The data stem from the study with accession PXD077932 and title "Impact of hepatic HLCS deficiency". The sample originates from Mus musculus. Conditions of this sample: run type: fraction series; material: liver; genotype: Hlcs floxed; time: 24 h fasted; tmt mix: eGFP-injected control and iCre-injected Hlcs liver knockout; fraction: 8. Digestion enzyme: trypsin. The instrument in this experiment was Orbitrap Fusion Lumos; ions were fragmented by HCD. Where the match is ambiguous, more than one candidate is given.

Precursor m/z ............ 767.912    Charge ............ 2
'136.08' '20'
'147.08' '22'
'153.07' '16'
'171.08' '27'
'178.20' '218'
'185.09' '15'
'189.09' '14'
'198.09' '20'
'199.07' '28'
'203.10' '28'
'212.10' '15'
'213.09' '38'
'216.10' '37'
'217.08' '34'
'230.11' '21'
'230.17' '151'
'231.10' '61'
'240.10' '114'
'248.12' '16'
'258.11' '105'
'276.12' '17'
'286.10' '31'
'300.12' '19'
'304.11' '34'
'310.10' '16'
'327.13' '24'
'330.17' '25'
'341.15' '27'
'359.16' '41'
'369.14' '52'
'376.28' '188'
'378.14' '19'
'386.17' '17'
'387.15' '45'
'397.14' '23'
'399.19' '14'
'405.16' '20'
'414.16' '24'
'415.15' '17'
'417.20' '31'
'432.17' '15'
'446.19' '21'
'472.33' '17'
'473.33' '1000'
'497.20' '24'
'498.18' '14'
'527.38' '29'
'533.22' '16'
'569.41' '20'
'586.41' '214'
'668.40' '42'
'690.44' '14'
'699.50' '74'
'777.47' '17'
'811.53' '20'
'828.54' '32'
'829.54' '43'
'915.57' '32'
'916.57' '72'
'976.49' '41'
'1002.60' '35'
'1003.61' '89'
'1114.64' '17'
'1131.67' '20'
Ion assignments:
y_1	376.28
y_2	473.33
y_3	586.41
y_4	699.50
y_5	828.54
y_6	915.57
y_7	1002.60
b_3	276.12
b_4	405.16
b_5	533.22
b_3-H2O	258.11
b_4-H2O	387.15
a_2	147.08
a_3	248.12
internal ST-H2O	171.08
internal ST	189.09
internal QS-H2O	198.09
internal SE-H2O	199.07
internal TE-CO	203.10
internal TE-H2O	213.09
internal QS	216.10
internal SE	217.08
internal TE	231.10
internal SSE-H2O	286.10
internal SSE	304.11
internal SEI	330.17
internal TEQ-H2O	341.15
internal TEQ	359.16
internal SSEI	417.20
internal EQSS	432.17
internal STEQ	446.19
whole tag	230.17
Candidate: SSTEQSSEILPK[+229.1629]
Confidence: high, 98%
Chemical formula: C62[13C]4H112N15[15N]O25 | Calculated monoisotopic mass: 1533.8089 Da | Protein match: Rab proteins geranylgeranyltransferase component A 1 (Chm, Q9QXG2) | Protein positions: 203-214 | Protein's organism: Mus musculus | Observed mass: 1533.809 Da | Order not fixed by the main ion series: S1-T3